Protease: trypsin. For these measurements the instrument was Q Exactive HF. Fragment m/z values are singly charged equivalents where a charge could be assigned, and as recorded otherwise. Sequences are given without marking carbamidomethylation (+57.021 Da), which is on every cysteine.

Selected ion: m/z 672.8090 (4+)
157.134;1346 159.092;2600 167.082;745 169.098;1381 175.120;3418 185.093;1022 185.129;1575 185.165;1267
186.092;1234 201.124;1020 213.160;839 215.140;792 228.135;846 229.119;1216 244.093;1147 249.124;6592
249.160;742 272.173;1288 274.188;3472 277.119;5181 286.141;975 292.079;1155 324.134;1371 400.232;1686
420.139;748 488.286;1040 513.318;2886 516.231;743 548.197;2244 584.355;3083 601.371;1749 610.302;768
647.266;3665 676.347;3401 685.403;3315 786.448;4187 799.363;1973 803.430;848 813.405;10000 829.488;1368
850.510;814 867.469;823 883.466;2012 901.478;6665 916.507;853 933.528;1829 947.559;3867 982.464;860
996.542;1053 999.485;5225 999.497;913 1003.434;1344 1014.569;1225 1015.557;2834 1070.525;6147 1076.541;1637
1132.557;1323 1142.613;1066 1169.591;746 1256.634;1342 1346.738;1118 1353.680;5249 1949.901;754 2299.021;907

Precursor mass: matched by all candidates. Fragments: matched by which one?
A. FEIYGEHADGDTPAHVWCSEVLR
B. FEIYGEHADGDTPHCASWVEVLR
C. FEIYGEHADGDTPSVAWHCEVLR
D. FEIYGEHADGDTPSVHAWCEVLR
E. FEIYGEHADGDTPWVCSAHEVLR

C

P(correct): 0.99
Fragment ions:
159.092	imm. W
175.120	y1
244.093	int(ADG)
249.124	a2
277.119	b2
286.141	int(TPS)
324.134	int(GEH)
676.347	y5
813.405	y6
982.464	y7-NH3
999.485	y7
1070.525	y8
1169.591	y9
1256.634	y10
1353.680	y11
1949.901	y17
2299.021	y20